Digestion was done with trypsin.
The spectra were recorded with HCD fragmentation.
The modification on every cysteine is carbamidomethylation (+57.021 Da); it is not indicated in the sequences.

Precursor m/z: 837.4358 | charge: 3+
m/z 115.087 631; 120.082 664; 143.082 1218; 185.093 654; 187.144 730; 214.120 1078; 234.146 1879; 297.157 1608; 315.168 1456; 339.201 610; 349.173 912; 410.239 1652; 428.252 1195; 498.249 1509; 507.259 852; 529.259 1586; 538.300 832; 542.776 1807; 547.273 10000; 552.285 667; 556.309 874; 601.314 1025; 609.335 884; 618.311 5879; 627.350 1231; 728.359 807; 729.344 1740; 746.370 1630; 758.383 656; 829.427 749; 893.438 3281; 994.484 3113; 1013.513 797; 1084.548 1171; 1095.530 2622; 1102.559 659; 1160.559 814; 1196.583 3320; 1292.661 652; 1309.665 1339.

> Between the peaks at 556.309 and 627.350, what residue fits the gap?
A residue mass of 71.037, that of alanine (A), matches the observed gap of 71.041.

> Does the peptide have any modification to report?
No, nothing to report.

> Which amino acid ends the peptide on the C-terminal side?
Lysine (K)

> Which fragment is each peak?
234.146 = y2, 349.173 = y3, 547.273 = y5, 618.311 = y6, 746.370 = y7, 893.438 = y8, 994.484 = y9, 1095.530 = y10, 1196.583 = y11, 1309.665 = y12, 143.082 = b2, 214.120 = b3, 315.168 = b4, 428.252 = b5, 556.309 = b6, 627.350 = b7, 758.383 = b8, 829.427 = b9, 1102.559 = b12, 529.259 = y5-H2O, 728.359 = y7-H2O, 729.344 = y7-NH3, 297.157 = b4-H2O, 410.239 = b5-H2O, 538.300 = b6-H2O, 609.335 = b7-H2O, 1013.513 = b11-H2O, 1084.548 = b12-H2O, 115.087 = a2, 120.082 = Imm-F

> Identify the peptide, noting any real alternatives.
AAATLQAMATTAVLTTTFQAPTDSK (99%)

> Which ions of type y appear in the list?
y2, y3, y5, y6, y7, y8, y9, y10, y11 and y12.

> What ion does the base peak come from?
Assignment for m/z 547.273: y5, i.e. the last 5 residues (PTDSK), charge 1+.

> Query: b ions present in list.
b2, b3, b4, b5, b6, b7, b8, b9 and b12.

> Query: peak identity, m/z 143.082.
m/z 143.082 is due to b2, that is, the first 2 residues (AA), charge 1+.